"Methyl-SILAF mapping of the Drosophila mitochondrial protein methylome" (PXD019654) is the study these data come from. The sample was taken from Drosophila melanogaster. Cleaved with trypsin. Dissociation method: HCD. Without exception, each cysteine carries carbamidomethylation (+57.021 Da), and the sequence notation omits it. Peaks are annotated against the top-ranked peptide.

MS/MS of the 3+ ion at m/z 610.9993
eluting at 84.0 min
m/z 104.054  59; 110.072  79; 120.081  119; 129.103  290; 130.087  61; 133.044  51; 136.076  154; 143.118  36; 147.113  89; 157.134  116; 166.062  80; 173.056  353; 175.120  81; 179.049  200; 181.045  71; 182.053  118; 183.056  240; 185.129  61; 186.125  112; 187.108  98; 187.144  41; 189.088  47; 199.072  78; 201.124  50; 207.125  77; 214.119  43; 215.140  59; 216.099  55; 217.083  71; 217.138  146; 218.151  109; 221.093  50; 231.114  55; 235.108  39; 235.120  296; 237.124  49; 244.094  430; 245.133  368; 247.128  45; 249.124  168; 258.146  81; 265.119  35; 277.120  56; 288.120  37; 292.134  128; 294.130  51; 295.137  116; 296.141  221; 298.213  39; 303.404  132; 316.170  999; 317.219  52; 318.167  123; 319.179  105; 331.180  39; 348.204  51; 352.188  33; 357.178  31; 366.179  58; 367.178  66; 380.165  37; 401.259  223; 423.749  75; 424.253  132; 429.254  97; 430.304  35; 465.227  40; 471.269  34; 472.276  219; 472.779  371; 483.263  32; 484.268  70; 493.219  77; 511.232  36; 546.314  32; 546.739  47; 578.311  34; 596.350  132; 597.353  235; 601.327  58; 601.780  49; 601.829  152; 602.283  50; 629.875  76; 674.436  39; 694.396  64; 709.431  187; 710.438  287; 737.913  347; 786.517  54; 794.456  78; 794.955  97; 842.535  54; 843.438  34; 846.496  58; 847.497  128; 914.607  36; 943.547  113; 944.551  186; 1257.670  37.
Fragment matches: 129.103 [y1-18] | 130.087 [y1-17] | 147.113 [y1] | 173.056 [b2] | 201.124 [y2-17] | 216.099 [a3] | 218.151 [y2] | 244.094 [b3] | 317.219 [y3] | 357.178 [b4] | 430.304 [y4] | 629.875 [y12^2] | 694.396 [y13^2] | 737.913 [y14^2] | 786.517 [y7] | 794.456 [y15^2] | 794.955 [y15^2 iso1] | 914.607 [y8]
Sequences that fit:
#1 DGAISEASDAKLKDIVAK, probability 0.99
Elemental formula: C78H135N21O29; Mass error: +1.4 ppm; Matched intensity: 20%; Bond coverage: 11 of 17; Protein: ATP synthase subunit alpha, mitochondrial (blw, P35381); Protein positions: 528-545; Precursor neutral mass: 1829.976 Da; Stretches of unproven order: D1-G2, A7-A10, L12-D14